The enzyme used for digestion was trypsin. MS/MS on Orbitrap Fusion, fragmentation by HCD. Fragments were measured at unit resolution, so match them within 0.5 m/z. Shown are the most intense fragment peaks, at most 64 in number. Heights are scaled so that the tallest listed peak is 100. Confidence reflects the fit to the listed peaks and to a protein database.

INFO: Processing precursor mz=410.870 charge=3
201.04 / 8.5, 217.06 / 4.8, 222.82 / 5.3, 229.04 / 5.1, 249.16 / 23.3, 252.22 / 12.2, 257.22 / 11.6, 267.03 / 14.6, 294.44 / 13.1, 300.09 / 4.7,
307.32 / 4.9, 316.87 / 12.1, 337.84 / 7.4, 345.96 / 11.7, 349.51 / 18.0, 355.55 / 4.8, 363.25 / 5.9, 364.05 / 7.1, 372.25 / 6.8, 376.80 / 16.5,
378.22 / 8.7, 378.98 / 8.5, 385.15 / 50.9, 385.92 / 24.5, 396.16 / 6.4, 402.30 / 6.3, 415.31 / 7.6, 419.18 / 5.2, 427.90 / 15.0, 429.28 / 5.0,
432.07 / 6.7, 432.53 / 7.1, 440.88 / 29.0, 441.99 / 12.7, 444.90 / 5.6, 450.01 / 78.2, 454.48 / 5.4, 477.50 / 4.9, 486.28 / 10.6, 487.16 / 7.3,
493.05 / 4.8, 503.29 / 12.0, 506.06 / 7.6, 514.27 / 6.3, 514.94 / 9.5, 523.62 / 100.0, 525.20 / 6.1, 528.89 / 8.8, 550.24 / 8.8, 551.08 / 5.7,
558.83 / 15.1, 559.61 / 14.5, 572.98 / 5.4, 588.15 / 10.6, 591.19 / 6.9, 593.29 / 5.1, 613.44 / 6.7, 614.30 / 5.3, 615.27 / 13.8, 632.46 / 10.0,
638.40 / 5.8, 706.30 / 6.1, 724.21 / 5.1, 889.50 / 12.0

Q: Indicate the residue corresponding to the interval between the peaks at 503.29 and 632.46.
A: Measured gap 129.17 versus residue mass 129.04: a match to glutamate (E).

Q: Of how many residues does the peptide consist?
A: Residues: 11.

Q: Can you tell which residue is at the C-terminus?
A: Arginine, symbol R.

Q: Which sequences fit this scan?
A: GGAFEHEATRR [99%]

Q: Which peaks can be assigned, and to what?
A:
252.22  y4 2+
257.22  y6 3+
316.87  y5 2+
349.51  y8 3+
385.15  y6 2+
440.88  y7-H2O 2+
450.01  y7 2+
486.28  y4-NH3
503.29  y4
523.62  y8 2+
528.89  b10 2+
558.83  y9 2+
632.46  y5

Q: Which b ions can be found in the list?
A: b10.

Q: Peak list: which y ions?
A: y4, y5, y6, y7, y8 and y9.

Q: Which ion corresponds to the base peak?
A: What appears at m/z 523.62 is y8 2+, namely the last 8 residues (FEHEATRR), charge 2+.